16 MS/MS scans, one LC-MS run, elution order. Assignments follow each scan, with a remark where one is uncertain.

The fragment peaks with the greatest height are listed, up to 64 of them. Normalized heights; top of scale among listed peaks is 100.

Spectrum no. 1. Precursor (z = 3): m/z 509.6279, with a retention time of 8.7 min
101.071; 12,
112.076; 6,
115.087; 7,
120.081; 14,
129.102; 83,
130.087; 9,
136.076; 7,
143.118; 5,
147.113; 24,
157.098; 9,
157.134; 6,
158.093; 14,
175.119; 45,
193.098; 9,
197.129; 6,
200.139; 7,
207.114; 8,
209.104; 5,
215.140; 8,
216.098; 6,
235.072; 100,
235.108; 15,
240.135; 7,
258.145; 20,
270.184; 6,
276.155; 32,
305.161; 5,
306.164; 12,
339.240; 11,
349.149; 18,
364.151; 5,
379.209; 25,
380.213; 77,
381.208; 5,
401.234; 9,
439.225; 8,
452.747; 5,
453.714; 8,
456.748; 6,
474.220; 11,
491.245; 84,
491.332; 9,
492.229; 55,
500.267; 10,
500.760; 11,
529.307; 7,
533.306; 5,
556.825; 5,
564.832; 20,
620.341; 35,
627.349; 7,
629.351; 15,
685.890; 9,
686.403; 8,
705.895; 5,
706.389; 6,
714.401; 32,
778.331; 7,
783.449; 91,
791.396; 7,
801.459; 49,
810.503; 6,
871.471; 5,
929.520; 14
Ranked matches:
1) VGLEAKQP[Oxidation]NSAIRK 65%
2) something else 35%
Interpreted peaks: y1 (147.113), y7 (801.459), y7++ (401.234), y8 (929.520), y9++ (529.307), y10++ (564.832), y11++ (629.351), y12++ (685.890), y13++ (714.401), b2 (157.098), b3 (270.184), y1-NH3 (130.087), y3-NH3++ (200.139), y7-H2O (783.449), y8-NH3++ (456.748), y11-H2O++ (620.341), y13-NH3++ (705.895), b4-H2O (381.208), a2 (129.102), Imm-Q (101.071)

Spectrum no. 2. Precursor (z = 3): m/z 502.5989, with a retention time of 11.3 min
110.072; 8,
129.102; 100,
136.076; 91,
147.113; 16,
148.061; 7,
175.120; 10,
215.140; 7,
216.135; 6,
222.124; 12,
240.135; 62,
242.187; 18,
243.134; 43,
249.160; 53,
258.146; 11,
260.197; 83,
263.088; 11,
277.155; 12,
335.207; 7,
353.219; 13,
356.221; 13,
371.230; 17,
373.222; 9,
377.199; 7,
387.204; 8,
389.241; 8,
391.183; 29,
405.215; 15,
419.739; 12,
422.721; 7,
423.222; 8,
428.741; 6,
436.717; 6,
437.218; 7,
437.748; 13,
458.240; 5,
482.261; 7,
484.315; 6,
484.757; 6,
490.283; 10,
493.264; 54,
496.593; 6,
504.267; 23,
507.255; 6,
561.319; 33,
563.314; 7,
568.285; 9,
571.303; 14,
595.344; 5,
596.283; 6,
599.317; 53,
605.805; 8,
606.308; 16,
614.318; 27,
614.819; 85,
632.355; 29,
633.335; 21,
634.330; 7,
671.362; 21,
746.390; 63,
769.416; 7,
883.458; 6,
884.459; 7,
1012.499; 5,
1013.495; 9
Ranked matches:
1) YLSKENHAALMAR with an M+2 precursor 99%
Order taken from the database: Y1-L2, S3-K4, M11-A12
Interpreted peaks: y1 (175.120), y3 (377.199), y4 (490.283), y5 (561.319), y6 (632.355), y7 (769.416), y8 (883.458), y9 (1012.499), y11++ (614.318), b2 (277.155), b7++ (436.717), y11-NH3++ (605.805), a2 (249.160), internal AALM (387.204), Imm-H (110.072), Imm-Y (136.076), b7++ isotope (437.218), y11-NH3++ isotope (606.308), y11++ isotope (614.819), y8 isotope (884.459), y9 isotope (1013.495)

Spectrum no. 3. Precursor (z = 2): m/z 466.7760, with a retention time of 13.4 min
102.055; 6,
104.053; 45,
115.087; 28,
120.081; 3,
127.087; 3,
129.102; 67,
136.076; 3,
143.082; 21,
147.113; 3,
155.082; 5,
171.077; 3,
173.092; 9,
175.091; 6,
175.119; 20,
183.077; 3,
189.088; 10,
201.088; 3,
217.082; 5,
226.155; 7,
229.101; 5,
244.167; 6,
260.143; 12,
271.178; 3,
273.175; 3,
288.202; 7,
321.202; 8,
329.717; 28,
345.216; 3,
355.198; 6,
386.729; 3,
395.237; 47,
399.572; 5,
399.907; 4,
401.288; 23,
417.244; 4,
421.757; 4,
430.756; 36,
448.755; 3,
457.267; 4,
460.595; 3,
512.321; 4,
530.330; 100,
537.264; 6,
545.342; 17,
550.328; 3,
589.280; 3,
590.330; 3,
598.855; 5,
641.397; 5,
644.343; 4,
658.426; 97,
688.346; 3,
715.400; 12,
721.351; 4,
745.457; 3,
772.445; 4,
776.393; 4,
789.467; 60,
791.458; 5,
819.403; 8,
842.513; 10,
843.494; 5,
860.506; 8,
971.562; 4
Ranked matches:
1) AAMKEILR with an M+1 precursor 99%
Order taken from the database: none
Interpreted peaks: y1 (175.119), y2 (288.202), y3 (401.288), y4 (530.330), y5 (658.426), y5++ (329.717), y6 (789.467), y6++ (395.237), y7 (860.506), y7++ (430.756), b2 (143.082), b6 (644.343), y2-NH3 (271.178), y4-H2O (512.321), y5-NH3 (641.397), y5-NH3++ (321.202), y6-NH3 (772.445), a2 (115.087), parent-H2O++ (457.267), internal MK (260.143), Imm-E (102.055), Imm-M (104.053)

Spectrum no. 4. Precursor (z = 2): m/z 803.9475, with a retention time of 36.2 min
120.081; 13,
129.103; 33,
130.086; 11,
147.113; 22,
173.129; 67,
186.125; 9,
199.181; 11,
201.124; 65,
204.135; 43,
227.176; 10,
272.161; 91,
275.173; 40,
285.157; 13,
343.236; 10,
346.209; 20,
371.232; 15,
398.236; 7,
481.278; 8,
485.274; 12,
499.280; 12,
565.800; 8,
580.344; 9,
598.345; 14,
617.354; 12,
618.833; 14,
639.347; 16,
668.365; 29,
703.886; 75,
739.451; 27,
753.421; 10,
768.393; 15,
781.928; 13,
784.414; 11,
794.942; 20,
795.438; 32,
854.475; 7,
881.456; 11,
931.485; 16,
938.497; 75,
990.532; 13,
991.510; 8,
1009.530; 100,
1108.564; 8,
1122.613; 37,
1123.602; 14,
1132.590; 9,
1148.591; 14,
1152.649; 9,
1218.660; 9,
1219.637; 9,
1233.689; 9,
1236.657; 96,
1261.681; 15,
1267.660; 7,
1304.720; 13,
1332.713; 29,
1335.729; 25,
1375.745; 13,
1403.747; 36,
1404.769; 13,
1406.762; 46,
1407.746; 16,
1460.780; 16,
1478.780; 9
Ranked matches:
1) TVAVNLAGIEGTLAAGK with a sodium ion in place of a proton (+21.982 Da) (unlocalised) 90%
Interpreted peaks: y1 (147.113), y2 (204.135), y3 (275.173), y4 (346.209), y7 (617.354), y8 (768.393), y10 (938.497), y11 (1009.530), y12 (1122.613), y13 (1236.657), y13++ (618.833), y14 (1335.729), y14++ (668.365), y15 (1406.762), y15++ (703.886), y16++ (753.421), b2 (201.124), b3 (272.161), b4 (371.232), b5 (485.274), b10 (990.532), b12 (1148.591), b13 (1261.681), b14 (1332.713), b15 (1403.747), b16 (1460.780), y1-H2O (129.103), y1-NH3 (130.086), y2-H2O (186.125), y11-H2O (991.510), y13-H2O (1218.660), y13-NH3 (1219.637), b6-H2O (580.344), a2 (173.129), a4 (343.236), a13 (1233.689), a14 (1304.720), parent-H2O++ (794.942), parent-NH3++ (795.438), internal AVN (285.157)

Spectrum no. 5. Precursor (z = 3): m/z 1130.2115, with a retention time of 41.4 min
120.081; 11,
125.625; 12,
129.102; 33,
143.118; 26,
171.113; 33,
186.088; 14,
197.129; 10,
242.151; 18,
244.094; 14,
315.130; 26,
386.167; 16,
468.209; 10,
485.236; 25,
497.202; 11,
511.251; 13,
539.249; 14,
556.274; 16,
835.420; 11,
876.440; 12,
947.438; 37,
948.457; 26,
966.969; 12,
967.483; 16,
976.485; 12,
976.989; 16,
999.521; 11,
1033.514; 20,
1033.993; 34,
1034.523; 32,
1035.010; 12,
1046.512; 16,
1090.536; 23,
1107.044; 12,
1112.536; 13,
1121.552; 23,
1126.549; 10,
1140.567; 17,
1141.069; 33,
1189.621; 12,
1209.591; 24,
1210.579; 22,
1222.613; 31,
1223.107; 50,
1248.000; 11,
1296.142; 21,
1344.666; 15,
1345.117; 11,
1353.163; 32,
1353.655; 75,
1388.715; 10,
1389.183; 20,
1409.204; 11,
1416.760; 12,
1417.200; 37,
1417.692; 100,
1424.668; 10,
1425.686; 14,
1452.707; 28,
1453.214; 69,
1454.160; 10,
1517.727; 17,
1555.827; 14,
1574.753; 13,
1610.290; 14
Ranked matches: no confident match

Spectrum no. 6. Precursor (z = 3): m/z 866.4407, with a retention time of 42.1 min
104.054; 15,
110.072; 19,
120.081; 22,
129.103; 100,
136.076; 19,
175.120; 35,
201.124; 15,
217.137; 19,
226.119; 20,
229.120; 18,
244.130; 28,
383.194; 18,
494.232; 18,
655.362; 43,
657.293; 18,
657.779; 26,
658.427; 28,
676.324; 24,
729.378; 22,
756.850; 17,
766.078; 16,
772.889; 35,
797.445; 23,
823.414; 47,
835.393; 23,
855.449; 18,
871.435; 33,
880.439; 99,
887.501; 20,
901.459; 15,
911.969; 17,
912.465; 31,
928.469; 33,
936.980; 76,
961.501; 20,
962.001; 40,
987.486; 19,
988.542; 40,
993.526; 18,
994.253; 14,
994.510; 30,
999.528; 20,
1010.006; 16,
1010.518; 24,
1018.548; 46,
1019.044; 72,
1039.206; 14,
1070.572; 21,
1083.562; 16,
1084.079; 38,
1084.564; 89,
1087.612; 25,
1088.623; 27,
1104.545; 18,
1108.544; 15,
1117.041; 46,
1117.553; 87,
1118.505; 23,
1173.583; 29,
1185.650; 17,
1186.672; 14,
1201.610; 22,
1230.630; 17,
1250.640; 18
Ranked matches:
1) GMDKMLVDDLGDVVVTNDGVTILR + a sodium ion in place of a proton (+21.982 Da) (site open) 40%
2) something else 60%
Interpreted peaks: y1 (175.120), y6 (658.427), y8 (887.501), y9 (988.542), y10 (1087.612), y11 (1186.672), y17++ (911.969), y18++ (961.501), y20++ (1083.562), b6 (676.324), b10 (1118.505), y10-NH3 (1070.572), Imm-M (104.054), y17++ isotope (912.465), y18++ isotope (962.001), y10 isotope (1088.623)

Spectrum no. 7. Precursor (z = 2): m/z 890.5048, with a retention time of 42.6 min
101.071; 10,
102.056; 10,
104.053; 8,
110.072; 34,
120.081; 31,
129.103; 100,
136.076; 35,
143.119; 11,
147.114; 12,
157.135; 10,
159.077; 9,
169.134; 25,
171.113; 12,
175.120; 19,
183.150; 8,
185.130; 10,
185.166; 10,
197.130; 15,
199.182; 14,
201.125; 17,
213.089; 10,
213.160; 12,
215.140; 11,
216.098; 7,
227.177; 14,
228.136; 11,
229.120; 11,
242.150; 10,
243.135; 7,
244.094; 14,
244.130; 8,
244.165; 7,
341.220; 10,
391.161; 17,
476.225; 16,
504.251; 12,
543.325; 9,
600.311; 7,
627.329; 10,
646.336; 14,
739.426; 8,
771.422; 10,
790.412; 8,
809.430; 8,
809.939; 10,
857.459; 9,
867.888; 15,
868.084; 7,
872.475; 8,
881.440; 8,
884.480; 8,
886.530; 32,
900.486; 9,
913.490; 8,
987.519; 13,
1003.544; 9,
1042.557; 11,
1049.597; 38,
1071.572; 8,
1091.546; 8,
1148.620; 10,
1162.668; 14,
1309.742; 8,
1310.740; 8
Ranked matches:
1) ILNEFIYPSSIEILK with an M+1 precursor 99%
Order taken from the database: P8-L14
Interpreted peaks: y1 (147.114), y8 (886.530), y9 (1049.597), y10 (1162.668), y11 (1309.742), b2 (227.177), b3 (341.220), y1-H2O (129.103), b5-NH3 (600.311), a2 (199.182), internal NEF (391.161), internal LNEF (504.251), Imm-E (102.056), Imm-F (120.081), Imm-Y (136.076), y11 isotope (1310.740)

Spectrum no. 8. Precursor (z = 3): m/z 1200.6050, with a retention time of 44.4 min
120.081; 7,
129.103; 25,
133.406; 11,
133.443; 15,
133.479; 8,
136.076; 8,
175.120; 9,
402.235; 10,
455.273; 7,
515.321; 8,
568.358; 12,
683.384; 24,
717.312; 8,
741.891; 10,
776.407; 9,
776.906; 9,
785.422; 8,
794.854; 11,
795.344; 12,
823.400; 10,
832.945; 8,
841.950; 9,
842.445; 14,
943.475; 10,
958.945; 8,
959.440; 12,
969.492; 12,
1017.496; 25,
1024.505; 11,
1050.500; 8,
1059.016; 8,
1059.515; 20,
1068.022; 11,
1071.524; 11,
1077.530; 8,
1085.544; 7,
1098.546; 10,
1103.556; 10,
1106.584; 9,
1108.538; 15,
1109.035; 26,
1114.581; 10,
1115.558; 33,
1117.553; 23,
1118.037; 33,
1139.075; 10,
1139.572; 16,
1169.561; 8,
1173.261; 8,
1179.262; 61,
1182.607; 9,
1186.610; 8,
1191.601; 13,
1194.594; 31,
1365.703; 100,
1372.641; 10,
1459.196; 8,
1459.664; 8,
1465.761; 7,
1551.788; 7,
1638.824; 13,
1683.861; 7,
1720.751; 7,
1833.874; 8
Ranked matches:
1) RGQILDMEQEGDM[Oxidation]SIIKSSVPVAEMFGFAGAIR with an M+1 precursor 90%
Order taken from the database: R1-I4, M7-E8, E10-D12, M13-K17, P21-V22, M25-I32
Interpreted peaks: y1 (175.120), y9 (969.492), y10 (1098.546), y11 (1169.561), y13 (1365.703), y15 (1551.788), y15++ (776.407), y16 (1638.824), b4 (455.273), b5 (568.358), b6 (683.384), b8 (943.475), b9 (1071.524), b12 (1372.641), b18++ (1024.505), b19++ (1068.022), b20++ (1117.553), y23-NH3++ (1191.601), b14-H2O++ (794.854), b14-NH3++ (795.344), b19-H2O++ (1059.016), b19-NH3++ (1059.515), b20-H2O++ (1108.538), b20-NH3++ (1109.035), parent-NH3+++ (1194.594), internal KSSV (402.235), Imm-F (120.081), y15++ isotope (776.906)

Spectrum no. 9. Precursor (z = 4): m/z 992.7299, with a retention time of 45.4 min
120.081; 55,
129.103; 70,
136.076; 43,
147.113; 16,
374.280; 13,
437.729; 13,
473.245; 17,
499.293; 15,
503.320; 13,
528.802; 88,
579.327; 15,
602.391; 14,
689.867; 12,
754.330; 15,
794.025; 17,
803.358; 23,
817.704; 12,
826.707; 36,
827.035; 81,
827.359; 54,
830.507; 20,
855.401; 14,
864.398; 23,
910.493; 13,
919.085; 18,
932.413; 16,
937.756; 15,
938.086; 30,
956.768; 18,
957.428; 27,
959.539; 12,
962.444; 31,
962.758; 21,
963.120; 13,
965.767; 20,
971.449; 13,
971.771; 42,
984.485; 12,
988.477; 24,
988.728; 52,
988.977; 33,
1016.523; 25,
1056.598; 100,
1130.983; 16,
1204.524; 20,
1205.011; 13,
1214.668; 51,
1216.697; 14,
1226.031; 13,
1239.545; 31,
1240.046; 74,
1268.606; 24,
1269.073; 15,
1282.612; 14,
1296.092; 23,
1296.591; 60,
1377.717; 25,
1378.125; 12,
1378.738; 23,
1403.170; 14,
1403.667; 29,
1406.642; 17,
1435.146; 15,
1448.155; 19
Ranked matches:
1) AGLKEGNFGAAFGNVDENMLEGFALYGTPEEVVEKVK plus a potassium ion in place of a proton (+37.956 Da), site not determined 40%
2) something else 60%
Interpreted peaks: y1 (147.113), y3 (374.280), y4 (503.320), y5 (602.391), y7 (830.507), y8 (959.539), y9 (1056.598), y9++ (528.802), y10++ (579.327), y11 (1214.668), y12 (1377.717), y25++ (1403.170), b5 (499.293), b9++ (437.729), b10++ (473.245), b11 (1016.523), b24++ (1239.545), b25++ (1296.092), y1-H2O (129.103), b28-NH3++ (1448.155), parent-NH3++++ (988.477), Imm-F (120.081), Imm-Y (136.076), parent-NH3++++ isotope (988.728), parent-NH3++++ 2nd isotope (988.977), b24++ isotope (1240.046), b25++ isotope (1296.591), y25++ isotope (1403.667)

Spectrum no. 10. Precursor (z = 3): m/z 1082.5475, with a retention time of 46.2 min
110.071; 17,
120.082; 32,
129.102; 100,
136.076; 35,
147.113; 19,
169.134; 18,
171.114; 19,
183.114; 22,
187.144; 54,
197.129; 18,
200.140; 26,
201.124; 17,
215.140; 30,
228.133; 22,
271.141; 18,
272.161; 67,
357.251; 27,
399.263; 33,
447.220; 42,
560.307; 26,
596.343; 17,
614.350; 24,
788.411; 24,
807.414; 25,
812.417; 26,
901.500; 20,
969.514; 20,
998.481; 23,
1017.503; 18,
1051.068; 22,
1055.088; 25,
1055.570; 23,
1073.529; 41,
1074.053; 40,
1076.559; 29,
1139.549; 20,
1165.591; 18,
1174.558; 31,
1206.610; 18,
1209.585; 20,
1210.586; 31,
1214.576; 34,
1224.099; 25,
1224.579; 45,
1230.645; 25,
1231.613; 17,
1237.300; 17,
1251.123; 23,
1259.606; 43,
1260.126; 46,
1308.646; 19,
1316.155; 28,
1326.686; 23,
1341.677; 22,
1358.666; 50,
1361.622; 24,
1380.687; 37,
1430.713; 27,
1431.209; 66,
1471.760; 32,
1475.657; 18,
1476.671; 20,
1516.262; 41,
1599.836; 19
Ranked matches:
1) TLGITQLAVAINKMDTVNFSEADYNEMKK with an M+1 precursor 80%
2) TLGITQ[Deamidated]LAVAINKMDTVNFSEADYNEMKK 10%
3) something else 10%
The extra dalton could be deamidation or an isotope peak.
Interpreted peaks for the leading candidate: y1 (147.113), y6 (812.417), y8 (998.481), y11 (1361.622), y12 (1475.657), y20++ (1174.558), y21++ (1224.099), y22++ (1259.606), y23++ (1316.155), y25++ (1430.713), b2 (215.140), b3 (272.161), b6 (614.350), y1-H2O (129.102), b2-H2O (197.129), b6-H2O (596.343), b20-NH3++ (1051.068), a2 (187.144), parent-NH3+++ (1076.559), Imm-F (120.082), Imm-Y (136.076), y25++ isotope (1431.209), y12 isotope (1476.671)

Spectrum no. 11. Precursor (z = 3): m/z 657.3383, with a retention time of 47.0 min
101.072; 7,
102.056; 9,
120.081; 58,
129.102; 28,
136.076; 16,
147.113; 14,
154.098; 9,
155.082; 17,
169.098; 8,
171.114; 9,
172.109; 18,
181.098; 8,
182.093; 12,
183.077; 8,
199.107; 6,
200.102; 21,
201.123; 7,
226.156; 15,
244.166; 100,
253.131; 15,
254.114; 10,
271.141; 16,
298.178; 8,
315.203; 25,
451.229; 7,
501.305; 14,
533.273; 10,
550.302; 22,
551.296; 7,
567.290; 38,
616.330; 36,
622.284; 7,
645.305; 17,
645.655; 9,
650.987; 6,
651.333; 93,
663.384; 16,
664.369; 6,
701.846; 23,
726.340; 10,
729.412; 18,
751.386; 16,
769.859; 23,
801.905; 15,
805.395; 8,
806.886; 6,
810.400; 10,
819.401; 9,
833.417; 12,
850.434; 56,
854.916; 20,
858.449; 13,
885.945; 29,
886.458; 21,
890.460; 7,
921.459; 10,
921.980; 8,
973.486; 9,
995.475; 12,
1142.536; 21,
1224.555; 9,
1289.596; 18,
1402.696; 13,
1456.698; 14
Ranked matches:
1) QAAPTVIFFDEIDSVAPK with a sodium ion in place of a proton (+21.982 Da); the site is not settled 90%
Interpreted peaks: y1 (147.113), y2 (244.166), y3 (315.203), y5 (501.305), y6 (616.330), y7 (729.412), y8 (858.449), y9 (995.475), y10 (1142.536), y11 (1289.596), y11++ (645.305), y12 (1402.696), y12++ (701.846), y13++ (751.386), y14++ (801.905), y15++ (850.434), y15+++ (567.290), y16++ (885.945), y17++ (921.459), b2 (200.102), b3 (271.141), y1-H2O (129.102), y2-H2O (226.156), y3-NH3 (298.178), b2-H2O (182.093), b2-NH3 (183.077), b3-H2O (253.131), b3-NH3 (254.114), b5-H2O (451.229), b6-H2O (550.302), b7-H2O (663.384), b7-NH3 (664.369), b11-NH3 (1224.555), a1 (101.072), a2 (172.109), parent-H2O+++ (651.333), internal AP (169.098), internal VA (171.114), internal PT-H2O (181.098), internal PT (199.107), internal TV (201.123), Imm-E (102.056), Imm-F (120.081)

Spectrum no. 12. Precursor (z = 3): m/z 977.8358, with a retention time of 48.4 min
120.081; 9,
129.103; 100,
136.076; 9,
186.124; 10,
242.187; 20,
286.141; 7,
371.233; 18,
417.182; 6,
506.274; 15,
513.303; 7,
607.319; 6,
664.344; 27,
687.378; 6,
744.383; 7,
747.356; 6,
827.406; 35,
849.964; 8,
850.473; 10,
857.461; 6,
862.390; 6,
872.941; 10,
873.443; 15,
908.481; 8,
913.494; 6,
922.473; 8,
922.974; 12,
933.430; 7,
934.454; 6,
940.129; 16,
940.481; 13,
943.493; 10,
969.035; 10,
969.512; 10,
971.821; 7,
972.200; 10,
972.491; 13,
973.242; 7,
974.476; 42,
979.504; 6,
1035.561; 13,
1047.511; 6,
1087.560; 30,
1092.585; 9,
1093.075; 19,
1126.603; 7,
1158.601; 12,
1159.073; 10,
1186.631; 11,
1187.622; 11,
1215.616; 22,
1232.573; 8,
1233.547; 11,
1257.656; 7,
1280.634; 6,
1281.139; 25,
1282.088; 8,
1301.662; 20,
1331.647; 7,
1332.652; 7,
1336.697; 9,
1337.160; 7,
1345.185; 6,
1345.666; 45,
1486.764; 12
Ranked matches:
1) LKEMNMDALADVLGKDVLFYGTPSFR with an M+1 precursor 99%
Order taken from the database: L1-K2, M4-M6, L9-D11, G14-K15, P23-R26
Interpreted peaks: y4 (506.274), y5 (607.319), y6 (664.344), y7 (827.406), y8 (974.476), y9 (1087.560), y10 (1186.631), y11 (1301.662), y13 (1486.764), y15++ (849.964), y20++ (1092.585), y23++ (1280.634), b2 (242.187), b3 (371.233), b6 (747.356), b7 (862.390), b8 (933.430), b11 (1232.573), b12 (1331.647), b16++ (872.941), b17++ (922.473), parent-NH3+++ (971.821), internal ADV (286.141), Imm-F (120.081), Imm-Y (136.076), b16++ isotope (873.443), b17++ isotope (922.974), y23++ isotope (1281.139), b12 isotope (1332.652)

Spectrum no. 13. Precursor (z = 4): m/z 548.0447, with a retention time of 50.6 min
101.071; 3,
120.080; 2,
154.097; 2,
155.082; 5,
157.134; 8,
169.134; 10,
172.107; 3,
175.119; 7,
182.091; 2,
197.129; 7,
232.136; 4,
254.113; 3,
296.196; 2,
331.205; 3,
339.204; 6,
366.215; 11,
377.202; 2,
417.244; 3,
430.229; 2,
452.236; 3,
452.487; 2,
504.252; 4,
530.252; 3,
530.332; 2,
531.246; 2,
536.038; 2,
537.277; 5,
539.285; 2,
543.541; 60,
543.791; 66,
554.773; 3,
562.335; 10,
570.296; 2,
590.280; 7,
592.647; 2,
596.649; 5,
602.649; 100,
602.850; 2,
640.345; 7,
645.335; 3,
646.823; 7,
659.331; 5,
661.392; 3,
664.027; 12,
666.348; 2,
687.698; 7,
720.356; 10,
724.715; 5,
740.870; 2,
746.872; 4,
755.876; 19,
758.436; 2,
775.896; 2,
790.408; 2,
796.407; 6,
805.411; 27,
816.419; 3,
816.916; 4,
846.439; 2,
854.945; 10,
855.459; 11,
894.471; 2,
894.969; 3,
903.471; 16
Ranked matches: unidentified

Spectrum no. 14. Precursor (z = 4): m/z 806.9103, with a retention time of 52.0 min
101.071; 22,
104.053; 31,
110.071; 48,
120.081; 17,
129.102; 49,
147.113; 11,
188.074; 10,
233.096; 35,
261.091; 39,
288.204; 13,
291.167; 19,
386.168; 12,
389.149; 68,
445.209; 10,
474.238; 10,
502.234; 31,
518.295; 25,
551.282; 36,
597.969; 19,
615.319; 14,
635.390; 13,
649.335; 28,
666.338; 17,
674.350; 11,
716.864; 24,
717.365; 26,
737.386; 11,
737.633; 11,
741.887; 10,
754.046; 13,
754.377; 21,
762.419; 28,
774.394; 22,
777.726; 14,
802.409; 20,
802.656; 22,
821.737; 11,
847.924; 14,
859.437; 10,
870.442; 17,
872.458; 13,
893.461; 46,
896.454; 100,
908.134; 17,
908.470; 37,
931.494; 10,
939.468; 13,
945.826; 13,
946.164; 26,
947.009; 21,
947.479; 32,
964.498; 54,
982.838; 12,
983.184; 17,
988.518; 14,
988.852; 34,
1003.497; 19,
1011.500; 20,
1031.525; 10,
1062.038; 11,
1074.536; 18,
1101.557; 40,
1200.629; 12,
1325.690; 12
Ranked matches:
1) MEQIIKEMAKETPFAEFVHAMLMGGLGSK with an M+1 precursor 99%
Order taken from the database: K6-E7, A15-E16, G24-L26, G27-S28
Interpreted peaks: y1 (147.113), y3 (291.167), y6 (518.295), y7 (649.335), y8 (762.419), y9 (893.461), y10 (964.498), y11 (1101.557), y11++ (551.282), y12 (1200.629), y13++ (674.350), y15++ (774.394), y16++ (847.924), y17++ (896.454), y17+++ (597.969), y19++ (1011.500), y20+++ (717.365), y24+++ (870.442), y25+++ (908.134), y26+++ (945.826), y27+++ (988.518), y28+++ (1031.525), b2 (261.091), b3 (389.149), b4 (502.234), b5 (615.319), b7 (872.458), b8 (1003.497), b9 (1074.536), b11++ (666.338), b12++ (716.864), b18++ (1062.038), b19+++ (754.046), b20+++ (777.726), y1-H2O (129.102), y10-NH3 (947.479), y10-NH3++ (474.238), a2 (233.096), parent-NH3++++ (802.409), internal PFAE (445.209), Imm-Q (101.071), Imm-M (104.053), Imm-H (110.071), Imm-F (120.081), b19+++ isotope (754.377), parent-NH3++++ isotope (802.656), y25+++ isotope (908.470), y26+++ isotope (946.164), y27+++ isotope (988.852)

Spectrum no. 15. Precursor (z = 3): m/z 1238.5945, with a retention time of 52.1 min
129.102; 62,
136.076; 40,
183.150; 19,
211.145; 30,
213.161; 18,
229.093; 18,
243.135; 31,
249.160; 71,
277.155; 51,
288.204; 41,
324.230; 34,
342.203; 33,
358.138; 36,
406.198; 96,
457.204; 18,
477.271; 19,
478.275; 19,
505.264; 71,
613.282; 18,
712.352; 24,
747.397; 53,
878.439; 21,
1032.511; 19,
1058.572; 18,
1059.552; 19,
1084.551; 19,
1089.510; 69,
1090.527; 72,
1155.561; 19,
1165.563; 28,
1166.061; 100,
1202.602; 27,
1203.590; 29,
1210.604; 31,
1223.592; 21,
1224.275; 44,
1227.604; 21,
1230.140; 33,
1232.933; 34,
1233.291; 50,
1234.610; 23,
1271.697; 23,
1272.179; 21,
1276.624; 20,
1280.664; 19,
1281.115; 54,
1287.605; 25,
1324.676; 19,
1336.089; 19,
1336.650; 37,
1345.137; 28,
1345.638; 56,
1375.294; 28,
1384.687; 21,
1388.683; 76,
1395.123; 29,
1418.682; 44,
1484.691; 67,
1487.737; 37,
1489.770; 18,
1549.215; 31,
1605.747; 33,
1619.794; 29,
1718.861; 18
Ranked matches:
1) YIEVLEMFENDPETDAVVMVGEIGGNAEEDAAKK with an M+1 precursor 85%
2) YIEVLEMFEN[Deamidated]DPETDAVVMVGEIGGNAEEDAAKK 5%
The extra dalton could be deamidation or an isotope peak.
Order taken from the database: Y1-I2, L5-E6, F8-D11, P12-M19, G21-E22, G25-K34
Interpreted peaks for the leading candidate: y10 (1032.511), y11 (1089.510), y12 (1202.602), y14 (1388.683), y15 (1487.737), y23++ (1165.563), b2 (277.155), b3 (406.198), b4 (505.264), b6 (747.397), b7 (878.439), y1-H2O (129.102), y26-NH3++ (1336.089), a2 (249.160), a4 (477.271), internal GGN (229.093), internal IEV (342.203), internal PETDAV (613.282), Imm-Y (136.076), y23++ isotope (1166.061)

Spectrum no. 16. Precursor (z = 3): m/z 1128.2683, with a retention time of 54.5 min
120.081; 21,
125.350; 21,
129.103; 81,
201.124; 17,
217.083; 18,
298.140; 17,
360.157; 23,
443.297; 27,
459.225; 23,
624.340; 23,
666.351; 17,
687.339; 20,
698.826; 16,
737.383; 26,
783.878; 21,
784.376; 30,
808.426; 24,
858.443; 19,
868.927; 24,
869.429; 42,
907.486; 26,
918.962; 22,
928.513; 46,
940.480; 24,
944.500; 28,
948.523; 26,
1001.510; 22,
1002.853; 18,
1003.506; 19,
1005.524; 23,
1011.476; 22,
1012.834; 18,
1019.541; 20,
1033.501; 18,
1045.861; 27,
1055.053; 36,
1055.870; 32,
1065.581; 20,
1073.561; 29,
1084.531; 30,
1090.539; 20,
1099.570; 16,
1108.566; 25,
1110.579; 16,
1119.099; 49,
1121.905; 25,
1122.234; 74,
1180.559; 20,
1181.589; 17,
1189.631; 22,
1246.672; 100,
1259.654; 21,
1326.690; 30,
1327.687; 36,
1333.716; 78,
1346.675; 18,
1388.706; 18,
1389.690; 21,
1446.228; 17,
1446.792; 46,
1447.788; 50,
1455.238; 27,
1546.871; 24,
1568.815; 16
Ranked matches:
1) VSEPDYKDVFESLGIGVVISPELVAANYIEK with an M+2 precursor 90%
Order taken from the database: V1-V9, E11-S12, L13-G14, I15-G16, P21-L23, N27-K31
Interpreted peaks: y5 (666.351), y6 (737.383), y7 (808.426), y8 (907.486), y11 (1246.672), y12 (1333.716), y13 (1446.792), b9 (1033.501), b10 (1180.559), b12++ (698.826), b14++ (783.878), b16++ (868.927), y1-H2O (129.103), b3-H2O (298.140), parent-NH3+++ (1121.905), Imm-F (120.081), b14++ isotope (784.376), b16++ isotope (869.429), parent-NH3+++ isotope (1122.234), y13 isotope (1447.788)

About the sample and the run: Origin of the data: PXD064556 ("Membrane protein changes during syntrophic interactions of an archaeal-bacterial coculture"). Species listed for the study: Nitratidesulfovibrio vulgaris str. Hildenborough and Methanococcus maripaludis S2. Sample conditions: treatment: monoculture; material: whole cells; medium: CCMA medium, anaerobic, 37 °C; time: stationary phase. Proteins were digested with trypsin. The instrument in this experiment was Orbitrap Exploris 480; ions were fragmented by HCD.